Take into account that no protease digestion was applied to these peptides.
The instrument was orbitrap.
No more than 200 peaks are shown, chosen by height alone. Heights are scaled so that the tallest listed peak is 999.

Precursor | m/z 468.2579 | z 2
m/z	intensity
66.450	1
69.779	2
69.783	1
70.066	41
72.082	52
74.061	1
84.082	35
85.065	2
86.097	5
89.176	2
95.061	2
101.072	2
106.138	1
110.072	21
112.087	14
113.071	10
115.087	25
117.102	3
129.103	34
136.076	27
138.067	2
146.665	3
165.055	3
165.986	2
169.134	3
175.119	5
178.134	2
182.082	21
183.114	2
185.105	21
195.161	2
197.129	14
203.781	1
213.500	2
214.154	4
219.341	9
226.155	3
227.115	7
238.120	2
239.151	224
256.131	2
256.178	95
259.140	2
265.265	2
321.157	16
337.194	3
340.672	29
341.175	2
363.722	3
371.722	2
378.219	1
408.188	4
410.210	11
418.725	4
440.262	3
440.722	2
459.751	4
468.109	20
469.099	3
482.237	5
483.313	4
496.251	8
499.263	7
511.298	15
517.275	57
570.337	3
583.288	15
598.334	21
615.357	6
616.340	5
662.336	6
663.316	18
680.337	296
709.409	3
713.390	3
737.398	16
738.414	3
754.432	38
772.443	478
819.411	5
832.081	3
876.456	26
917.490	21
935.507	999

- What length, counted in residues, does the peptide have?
  Residue count: 8.

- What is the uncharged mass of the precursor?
  934.501 Da, where the mass equals 2 times (m/z − 1.00728).

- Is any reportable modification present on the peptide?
  No reportable modification.

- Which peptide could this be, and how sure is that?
  VRPSASRY
Reliability: 99%

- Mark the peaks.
  m/z 182.082: y1
m/z 496.251: y4
m/z 583.288: y5
m/z 680.337: y6
m/z 340.672: y6^2
m/z 418.725: y7^2
m/z 256.178: b2
m/z 440.262: b4
m/z 511.298: b5
m/z 598.334: b6
m/z 754.432: b7
m/z 321.157: y2-NH3
m/z 408.188: y3-NH3
m/z 662.336: y6-H2O
m/z 663.316: y6-NH3
m/z 819.411: y7-NH3
m/z 410.210: y7-NH3^2
m/z 239.151: b2-NH3
m/z 737.398: b7-NH3
m/z 570.337: a6
m/z 935.507: p
m/z 238.120: PSA-H2O internal
m/z 256.131: PSA internal
m/z 499.263: PSASR internal
m/z 70.066: imm P
m/z 72.082: imm V
m/z 112.087: imm R-NH3
m/z 136.076: imm Y
m/z 341.175: y6^2 iso1